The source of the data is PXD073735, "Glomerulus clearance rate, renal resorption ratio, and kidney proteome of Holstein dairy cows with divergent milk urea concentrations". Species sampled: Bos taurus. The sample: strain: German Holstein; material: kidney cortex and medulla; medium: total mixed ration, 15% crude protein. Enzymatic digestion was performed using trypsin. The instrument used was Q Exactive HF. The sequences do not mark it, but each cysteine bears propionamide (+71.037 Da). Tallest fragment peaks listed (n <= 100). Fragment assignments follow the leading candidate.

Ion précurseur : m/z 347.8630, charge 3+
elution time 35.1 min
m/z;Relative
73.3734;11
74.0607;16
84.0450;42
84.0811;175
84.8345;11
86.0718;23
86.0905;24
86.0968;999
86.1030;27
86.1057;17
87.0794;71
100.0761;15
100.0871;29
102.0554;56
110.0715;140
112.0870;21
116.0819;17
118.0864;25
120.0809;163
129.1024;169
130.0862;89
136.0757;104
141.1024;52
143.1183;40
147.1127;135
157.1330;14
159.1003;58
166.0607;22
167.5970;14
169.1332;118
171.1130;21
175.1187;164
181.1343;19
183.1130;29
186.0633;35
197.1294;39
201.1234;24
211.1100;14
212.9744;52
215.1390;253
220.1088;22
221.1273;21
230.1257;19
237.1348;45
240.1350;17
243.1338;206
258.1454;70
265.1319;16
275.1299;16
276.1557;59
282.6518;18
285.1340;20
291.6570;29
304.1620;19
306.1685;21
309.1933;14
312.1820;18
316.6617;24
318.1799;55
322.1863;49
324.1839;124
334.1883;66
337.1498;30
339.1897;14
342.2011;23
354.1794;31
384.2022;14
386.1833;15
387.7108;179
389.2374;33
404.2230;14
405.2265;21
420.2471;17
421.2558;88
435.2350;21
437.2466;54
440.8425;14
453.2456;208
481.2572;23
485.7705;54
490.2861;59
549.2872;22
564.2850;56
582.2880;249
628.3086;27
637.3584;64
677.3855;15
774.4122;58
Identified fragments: 147.1127 [y1 +K]; 74.0607 [y1²⁺]; 276.1557 [y2 +E]; 389.2374 [y3 +I]; 490.2861 [y4 +T]; 637.3584 [y5 +F]; 774.4122 [y6 +H]; 387.7108 [y6²⁺]; 437.2466 [y7²⁺ +V]; 485.7705 [y8²⁺ +P]; 324.1839 [y8³⁺]; 405.2265 [b4]; 129.1024 [y1-H2O]; 130.0862 [y1-NH3]; 258.1454 [y2-H2O]; 237.1348 [y4-NH3²⁺]; 141.1024 [a2]; 169.1332 [PV-CO internal]; 197.1294 [PV internal]; 215.1390 [TI internal]; 243.1338 [IE internal]; 285.1340 [HF internal]; 334.1883 [PVH internal]; 384.2022 [VHF internal]; 386.1833 [HFT internal]; 481.2572 [PVHF internal]; 84.0450 [immonium E-H2O]; 84.0811 [immonium K-NH3]; 86.0968 [immonium L/I]; 102.0554 [immonium E]; 110.0715 [immonium H]; 120.0809 [immonium F]
Candidates, best first:
1. APVHFTIEK, 0.99
Elemental formula: C49H76N12O13; Explained intensity: 63%; Measured neutral mass: 1040.567 Da; Order not fixed by the main ion series: none